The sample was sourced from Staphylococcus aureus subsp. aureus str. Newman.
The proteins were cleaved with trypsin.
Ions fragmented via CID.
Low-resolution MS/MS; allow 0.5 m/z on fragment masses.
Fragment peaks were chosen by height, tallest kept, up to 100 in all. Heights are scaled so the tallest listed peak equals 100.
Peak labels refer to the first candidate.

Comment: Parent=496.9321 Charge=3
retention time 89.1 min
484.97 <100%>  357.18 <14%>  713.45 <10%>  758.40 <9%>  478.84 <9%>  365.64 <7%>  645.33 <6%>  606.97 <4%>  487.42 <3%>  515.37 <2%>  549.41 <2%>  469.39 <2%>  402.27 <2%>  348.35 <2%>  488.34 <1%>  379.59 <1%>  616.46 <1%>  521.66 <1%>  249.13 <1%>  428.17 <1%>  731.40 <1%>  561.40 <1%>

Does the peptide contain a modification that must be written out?
Negative.

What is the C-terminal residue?
Arginine (R)

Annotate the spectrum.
{"515.37": "y4", "713.45": "y6 +PT", "357.18": "y6 2+", "606.97": "y10 2+", "645.33": "b5-H2O", "758.40": "b6-H2O", "478.84": "b8-H2O 2+"}

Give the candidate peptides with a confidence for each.
  EFDDRIPTLNLR - 99%